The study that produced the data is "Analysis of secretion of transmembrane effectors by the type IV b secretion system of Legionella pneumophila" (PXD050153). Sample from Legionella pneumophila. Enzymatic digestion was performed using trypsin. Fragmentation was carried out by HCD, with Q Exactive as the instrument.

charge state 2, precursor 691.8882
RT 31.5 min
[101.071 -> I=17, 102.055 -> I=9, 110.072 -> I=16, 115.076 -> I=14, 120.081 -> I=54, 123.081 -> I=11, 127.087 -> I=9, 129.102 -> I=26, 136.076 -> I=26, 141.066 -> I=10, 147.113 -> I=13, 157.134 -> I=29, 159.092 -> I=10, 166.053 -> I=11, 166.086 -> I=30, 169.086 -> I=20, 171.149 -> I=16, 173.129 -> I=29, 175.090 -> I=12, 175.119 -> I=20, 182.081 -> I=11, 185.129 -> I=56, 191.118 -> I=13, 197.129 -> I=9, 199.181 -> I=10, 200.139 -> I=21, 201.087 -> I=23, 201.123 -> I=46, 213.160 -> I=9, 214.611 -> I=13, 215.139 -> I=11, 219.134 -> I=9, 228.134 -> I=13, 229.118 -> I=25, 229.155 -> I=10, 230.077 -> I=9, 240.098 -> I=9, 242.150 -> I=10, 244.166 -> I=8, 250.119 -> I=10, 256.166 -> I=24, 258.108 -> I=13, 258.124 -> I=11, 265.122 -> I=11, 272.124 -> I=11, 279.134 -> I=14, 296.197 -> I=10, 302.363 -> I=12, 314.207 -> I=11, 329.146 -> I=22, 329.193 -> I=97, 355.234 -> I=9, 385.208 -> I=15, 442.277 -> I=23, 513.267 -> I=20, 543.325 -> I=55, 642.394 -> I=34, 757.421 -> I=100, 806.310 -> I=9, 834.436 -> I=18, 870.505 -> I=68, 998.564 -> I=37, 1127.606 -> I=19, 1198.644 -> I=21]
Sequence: LAAEQIDVTLPGR
Estimated confidence: very strong
Other contenders: none
Modified residues: none | Molecular formula: C60H103N17O20 | Backbone bonds with an ion: 10 of 12 | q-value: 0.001 | From protein: Phenylalanine--tRNA ligase alpha subunit (pheS, Q5ZS08) | Location: 92-104 | Species: Legionella pneumophila | Neutral mass: 1381.762 Da
Peak labels: 175.119 [y1] | 329.193 [y3] | 442.277 [y4] | 543.325 [y5] | 642.394 [y6] | 757.421 [y7] | 870.505 [y8] | 998.564 [y9] | 1127.606 [y10] | 1198.644 [y11] | 185.129 [b2] | 256.166 [b3] | 385.208 [b4] | 513.267 [b5] | 157.134 [a2] | 173.129 [int. VT-CO] | 197.129 [int. TL-H2O] | 201.087 [int. AE] | 201.123 [int. VT] | 215.139 [int. TL] | 229.118 [int. ID] | 240.098 [int. EQ-H2O] | 242.150 [int. QI] | 258.108 [int. EQ] | 272.124 [int. AAE] | 296.197 [int. VTL-H2O] | 314.207 [int. VTL] | 329.146 [int. AEQ] | 101.071 [immonium Q] | 102.055 [immonium E]